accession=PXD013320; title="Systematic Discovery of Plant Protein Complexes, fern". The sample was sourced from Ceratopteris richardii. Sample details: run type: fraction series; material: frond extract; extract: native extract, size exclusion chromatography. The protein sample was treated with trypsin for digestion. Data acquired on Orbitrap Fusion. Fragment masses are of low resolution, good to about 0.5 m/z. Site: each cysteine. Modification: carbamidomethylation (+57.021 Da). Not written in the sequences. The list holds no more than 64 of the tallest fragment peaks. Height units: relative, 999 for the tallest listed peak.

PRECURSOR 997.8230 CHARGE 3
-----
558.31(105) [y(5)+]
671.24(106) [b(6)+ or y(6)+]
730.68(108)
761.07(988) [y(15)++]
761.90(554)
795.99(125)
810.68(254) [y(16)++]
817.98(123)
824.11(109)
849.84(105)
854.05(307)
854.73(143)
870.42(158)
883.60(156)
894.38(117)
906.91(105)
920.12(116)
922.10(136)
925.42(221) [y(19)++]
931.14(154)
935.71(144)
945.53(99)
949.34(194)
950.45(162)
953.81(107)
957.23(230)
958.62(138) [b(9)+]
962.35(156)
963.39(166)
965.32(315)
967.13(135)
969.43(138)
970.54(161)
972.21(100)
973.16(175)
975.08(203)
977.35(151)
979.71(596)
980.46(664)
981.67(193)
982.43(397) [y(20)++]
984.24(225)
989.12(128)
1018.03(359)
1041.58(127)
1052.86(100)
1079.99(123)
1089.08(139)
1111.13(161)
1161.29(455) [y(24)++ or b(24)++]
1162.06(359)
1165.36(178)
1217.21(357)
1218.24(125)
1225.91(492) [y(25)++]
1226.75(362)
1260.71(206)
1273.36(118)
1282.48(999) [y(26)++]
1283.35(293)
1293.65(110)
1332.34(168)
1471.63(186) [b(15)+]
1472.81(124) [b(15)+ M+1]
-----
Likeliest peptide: EEAVLETDAANGTAVPAHSDEAAALPTNVK - good
PTMs: none
Elemental formula: C126H203N35O49
Precursor mass error: +0.1 ppm
Matched intensity: 30%
Bonds covered: 8 of 29
Source protein: Uncharacterized protein (KP509_04G044700, A0A8T2USI5)
Protein's organism: Ceratopteris richardii